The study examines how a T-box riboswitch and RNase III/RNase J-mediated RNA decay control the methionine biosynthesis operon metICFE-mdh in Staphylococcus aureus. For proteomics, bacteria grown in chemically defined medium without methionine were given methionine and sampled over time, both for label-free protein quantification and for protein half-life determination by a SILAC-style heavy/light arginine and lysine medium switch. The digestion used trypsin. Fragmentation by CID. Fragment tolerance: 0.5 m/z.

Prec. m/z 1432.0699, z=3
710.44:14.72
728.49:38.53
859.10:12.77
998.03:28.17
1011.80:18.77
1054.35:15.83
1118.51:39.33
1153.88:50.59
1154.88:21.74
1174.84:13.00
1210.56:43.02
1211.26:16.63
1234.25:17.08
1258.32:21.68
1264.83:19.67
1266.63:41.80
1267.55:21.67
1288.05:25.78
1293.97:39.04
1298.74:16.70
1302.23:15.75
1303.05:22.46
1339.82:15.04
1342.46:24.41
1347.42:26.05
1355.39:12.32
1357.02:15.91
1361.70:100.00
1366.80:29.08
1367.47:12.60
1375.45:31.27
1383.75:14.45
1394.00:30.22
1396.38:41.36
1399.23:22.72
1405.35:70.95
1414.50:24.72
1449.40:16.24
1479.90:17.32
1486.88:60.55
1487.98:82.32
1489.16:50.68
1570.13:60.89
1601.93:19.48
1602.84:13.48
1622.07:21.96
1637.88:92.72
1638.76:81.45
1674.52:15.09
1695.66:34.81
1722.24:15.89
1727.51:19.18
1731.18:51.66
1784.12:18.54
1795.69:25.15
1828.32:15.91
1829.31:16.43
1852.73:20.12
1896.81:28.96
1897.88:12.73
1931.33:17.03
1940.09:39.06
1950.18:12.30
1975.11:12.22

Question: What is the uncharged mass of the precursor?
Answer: Take the m/z, subtract 1.00728, multiply what remains by 3, and you get 4293.188 Da.

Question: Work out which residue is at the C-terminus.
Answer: R = arginine.

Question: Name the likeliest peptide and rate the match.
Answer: VIGFSSNEADK[Label:13C(6)15N(2)]YDEQALLAQIR[Label:13C(6)15N(4)]PEDLQAYGLIPEFIGR[Label:13C(6)15N(4)]
Estimated confidence: confident

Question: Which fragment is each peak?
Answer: [(710.44, "y6-H2O"), (728.49, "y6"), (1011.80, "y9"), (1054.35, "y18²⁺"), (1118.51, "y19²⁺"), (1153.88, "y20²⁺"), (1174.84, "y10"), (1210.56, "y21²⁺"), (1234.25, "b22²⁺"), (1266.63, "y22²⁺"), (1302.23, "y23²⁺"), (1342.46, "y35³⁺"), (1347.42, "b24²⁺"), (1361.70, "y36³⁺"), (1399.23, "y37³⁺"), (1486.88, "y13"), (1570.13, "y27²⁺"), (1601.93, "y14"), (1602.84, "y14 M+1"), (1637.88, "y28²⁺"), (1695.66, "y29²⁺"), (1727.51, "b31²⁺"), (1731.18, "y30²⁺ or y15"), (1784.12, "b32²⁺"), (1795.69, "y31²⁺"), (1852.73, "y32²⁺")]